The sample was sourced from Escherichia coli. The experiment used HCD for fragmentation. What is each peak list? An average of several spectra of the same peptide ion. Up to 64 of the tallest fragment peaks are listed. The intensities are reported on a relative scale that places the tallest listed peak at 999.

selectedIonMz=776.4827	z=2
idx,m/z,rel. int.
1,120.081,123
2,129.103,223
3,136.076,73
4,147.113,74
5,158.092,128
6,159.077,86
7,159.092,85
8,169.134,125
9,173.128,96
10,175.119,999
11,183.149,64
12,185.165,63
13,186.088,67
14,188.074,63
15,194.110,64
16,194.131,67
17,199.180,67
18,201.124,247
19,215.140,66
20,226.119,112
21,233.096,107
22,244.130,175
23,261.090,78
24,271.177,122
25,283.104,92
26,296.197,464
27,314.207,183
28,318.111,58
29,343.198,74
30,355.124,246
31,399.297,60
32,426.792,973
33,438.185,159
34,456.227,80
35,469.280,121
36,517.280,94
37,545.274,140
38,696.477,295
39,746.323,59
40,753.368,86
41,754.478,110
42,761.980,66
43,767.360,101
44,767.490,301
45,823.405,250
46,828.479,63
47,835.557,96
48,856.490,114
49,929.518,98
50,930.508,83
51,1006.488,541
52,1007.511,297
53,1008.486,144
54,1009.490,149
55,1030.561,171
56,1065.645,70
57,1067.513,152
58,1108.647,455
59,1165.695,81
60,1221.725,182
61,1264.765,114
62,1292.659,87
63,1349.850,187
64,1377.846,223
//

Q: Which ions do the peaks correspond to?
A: y1-NH3 at 158.092 | int(TG) at 159.077 | a2 at 173.128 | y1 at 175.119 | b2 at 201.124 | int(IT) at 215.140 | y2-NH3 at 271.177 | b3-H2O at 296.197 | b3 at 314.207 | y7++ at 426.792 | y6 at 696.477 | y7-NH3 at 835.557 | b8 at 856.490 | y10-NH3 at 1108.647 | b11 at 1165.695 | y11-NH3 at 1221.725 | b12 at 1264.765 | a13 at 1349.850 | b13 at 1377.846

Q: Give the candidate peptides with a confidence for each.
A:
1) LSIITGDRPVLVLR (near certain)

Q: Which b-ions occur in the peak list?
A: b2, b3, b8, b11, b12 and b13.

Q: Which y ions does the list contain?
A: y1, y6 and y7.

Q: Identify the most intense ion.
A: The peak at m/z 175.119 is assigned to y1, which represents the last residue (R), charge 1+.

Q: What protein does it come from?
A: Uncharacterized protein YfdQ (yfdQ, P76513), residues 224 to 237.